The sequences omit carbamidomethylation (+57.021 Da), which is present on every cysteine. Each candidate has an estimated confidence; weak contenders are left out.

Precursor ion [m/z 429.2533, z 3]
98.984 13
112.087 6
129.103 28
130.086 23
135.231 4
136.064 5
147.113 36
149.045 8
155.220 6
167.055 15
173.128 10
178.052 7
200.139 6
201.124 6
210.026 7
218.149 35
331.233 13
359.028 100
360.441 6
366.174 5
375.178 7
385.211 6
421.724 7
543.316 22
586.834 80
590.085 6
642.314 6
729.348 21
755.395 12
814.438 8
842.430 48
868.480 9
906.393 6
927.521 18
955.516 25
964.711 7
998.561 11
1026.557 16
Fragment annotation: y1 +K (147.113), y2 +A (218.149), y3 +L (331.233), y9++ (543.316), y10++ +S (586.834), b2 +LS (201.124), b7 (842.430), b7++ (421.724), b8 +L (955.516), y1-H2O (129.103), y1-NH3 (130.086), y2-H2O (200.139), a2 (173.128), a7 (814.438), a8 (927.521), internal SMR (375.178), immonium R-NH3 (112.087)
Peptide matches:
1) LSMRPWALLAK - 99%
Elemental formula: C60H100N16O13S
Bond coverage: 6 of 10
Precursor neutral mass: 1284.738 Da
Stretches of unproven order: M3-A7

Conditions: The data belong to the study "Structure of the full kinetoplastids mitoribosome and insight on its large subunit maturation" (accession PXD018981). Species in the dataset: Leishmania tarentolae and Trypanosoma cruzi cruzi. Protein digestion was performed with trypsin. What were the spectra measured on? Q Exactive.